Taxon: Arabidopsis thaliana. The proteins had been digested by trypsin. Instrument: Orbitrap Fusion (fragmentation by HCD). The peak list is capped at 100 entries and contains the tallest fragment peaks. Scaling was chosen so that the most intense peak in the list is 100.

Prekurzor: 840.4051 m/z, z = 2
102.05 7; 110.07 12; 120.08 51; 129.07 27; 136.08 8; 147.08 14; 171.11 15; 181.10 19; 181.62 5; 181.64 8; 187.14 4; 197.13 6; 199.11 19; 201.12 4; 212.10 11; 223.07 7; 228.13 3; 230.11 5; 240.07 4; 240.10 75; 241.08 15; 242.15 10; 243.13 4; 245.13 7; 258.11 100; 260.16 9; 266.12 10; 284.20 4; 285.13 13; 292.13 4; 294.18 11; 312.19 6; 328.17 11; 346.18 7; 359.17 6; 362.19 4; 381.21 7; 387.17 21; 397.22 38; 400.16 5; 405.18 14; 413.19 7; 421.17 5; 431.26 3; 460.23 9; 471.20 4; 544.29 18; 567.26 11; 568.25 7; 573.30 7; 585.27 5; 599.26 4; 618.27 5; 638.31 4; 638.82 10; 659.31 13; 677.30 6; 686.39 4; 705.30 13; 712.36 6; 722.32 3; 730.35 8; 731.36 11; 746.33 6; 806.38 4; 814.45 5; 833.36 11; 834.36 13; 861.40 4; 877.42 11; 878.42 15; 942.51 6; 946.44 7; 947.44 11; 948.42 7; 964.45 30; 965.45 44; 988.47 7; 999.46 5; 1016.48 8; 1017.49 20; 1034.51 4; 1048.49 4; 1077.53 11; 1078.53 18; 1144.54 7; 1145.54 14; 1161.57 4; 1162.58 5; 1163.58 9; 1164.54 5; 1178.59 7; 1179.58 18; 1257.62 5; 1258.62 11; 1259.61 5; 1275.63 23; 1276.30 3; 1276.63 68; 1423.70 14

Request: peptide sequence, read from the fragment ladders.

With m/z 840.4051 and charge 2+, the precursor has a neutral mass of 1678.796 Da.

The y series goes from the C-terminus, and its starting value is water plus a proton (19.018):
y2 260.16: +241.14 = a gap (could be L/I + Q, in either order)
y3 397.22: +137.06 = H
y4 544.29: +147.07 = F
y5 659.31: +115.02 = D
y6 730.35: +71.04 = A
y7 877.42: +147.07 = F
y8 964.45: +87.03 = S
y9 1077.53: +113.08 = L/I
y10 1178.59: +101.06 = T
y11 1275.63: +97.04 = P
End of the y ladder to MH+: 404.17 = a gap, left open

b ions in order from the N-terminus, measured from a proton (1.007):
b2 258.11: +257.10 = a gap (could be A + W, or E + Q, in either order)
b3 405.18: +147.07 = F

The steps fix (257.10 Da)FPTLSFADFH(241.14 Da), where a mass stands for residues that they leave open. L stands for leucine or isoleucine, which have the same mass.

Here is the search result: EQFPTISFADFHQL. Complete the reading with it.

- EQ: calculated 257.101, observed 257.10
- QL: calculated 241.143, observed 241.14
Peptide mass: 1678.799 Da (calculated).

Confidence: 0.99
Annotated peaks: y2 (260.16), y3 (397.22), y4 (544.29), y5 (659.31), y6 (730.35), y7 (877.42), y8 (964.45), y9 (1077.53), y10 (1178.59), y11 (1275.63), b2 (258.11), b3 (405.18), y2-H2O (242.15), y2-NH3 (243.13), y8-H2O (946.44), y11-H2O (1257.62), y11-NH3 (1258.62), b2-H2O (240.10), b2-NH3 (241.08), b3-H2O (387.17), b5-H2O (585.27), a1 (102.05), a2 (230.11), int(PT-CO) (171.11), int(PT-H2O) (181.10), int(PT) (199.11), int(IS) (201.12), int(FP) (245.13), int(HQ) (266.12), int(FH) (285.13), int(PTI-H2O) (294.18), int(PTI) (312.19), int(FPT-H2O) (328.17), int(FPT) (346.18), int(DFH) (400.16), int(FHQ) (413.19), int(SFAD) (421.17), int(ADFH) (471.20), immonium H (110.07), immonium F (120.08)